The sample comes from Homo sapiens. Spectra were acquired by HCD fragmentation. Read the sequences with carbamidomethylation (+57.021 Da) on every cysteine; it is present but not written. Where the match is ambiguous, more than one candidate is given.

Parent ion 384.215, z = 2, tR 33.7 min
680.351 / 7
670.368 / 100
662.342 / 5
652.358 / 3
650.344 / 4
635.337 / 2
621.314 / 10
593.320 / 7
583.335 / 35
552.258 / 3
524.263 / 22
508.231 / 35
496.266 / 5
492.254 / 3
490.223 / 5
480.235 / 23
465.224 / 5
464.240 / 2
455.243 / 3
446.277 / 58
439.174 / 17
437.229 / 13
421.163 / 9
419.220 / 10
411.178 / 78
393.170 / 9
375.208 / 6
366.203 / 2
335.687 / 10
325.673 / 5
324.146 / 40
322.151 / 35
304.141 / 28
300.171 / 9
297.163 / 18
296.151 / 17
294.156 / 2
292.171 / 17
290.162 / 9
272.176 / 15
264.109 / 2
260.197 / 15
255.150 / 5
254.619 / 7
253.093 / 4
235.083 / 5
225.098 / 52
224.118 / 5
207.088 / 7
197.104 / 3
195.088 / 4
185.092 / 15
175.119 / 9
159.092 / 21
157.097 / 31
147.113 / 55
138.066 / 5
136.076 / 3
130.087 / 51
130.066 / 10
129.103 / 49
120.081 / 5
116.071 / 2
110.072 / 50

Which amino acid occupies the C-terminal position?
Lysine (K)

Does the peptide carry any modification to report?
No, there is none to report.

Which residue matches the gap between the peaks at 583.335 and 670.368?
Gap: 87.033 | Match: serine (S) | Residue mass: 87.032

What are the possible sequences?
PSHWLK [0.98]

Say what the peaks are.
immonium H = 110.072, y1-H2O+ = 129.103, y1-NH3+ = 130.087, y1+ = 147.113, a2+ = 157.097, immonium W = 159.092, b2+ = 185.092, int. SH-CO = 197.104, int. SH-H2O = 207.088, int. SH = 225.098, b4++ = 254.619, y2+ = 260.197, int. WL-CO = 272.176, y4++ = 292.171, a3+ = 294.156, int. HW-CO = 296.151, int. WL = 300.171, b3-H2O+ = 304.141, b3+ = 322.151, int. HW = 324.146, y5++ = 335.687, prec-H2O++ = 375.208, int. SHW-H2O = 393.170, int. SHW = 411.178, int. HWL = 437.229, y3+ = 446.277, a4+ = 480.235, b4-H2O+ = 490.223, b4+ = 508.231, int. SHWL = 524.263, y4+ = 583.335, a5+ = 593.320, b5+ = 621.314, y5-H2O+ = 652.358, y5+ = 670.368

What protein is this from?
Protein polybromo-1 (PBRM1, Q86U86), residues 1649 to 1654.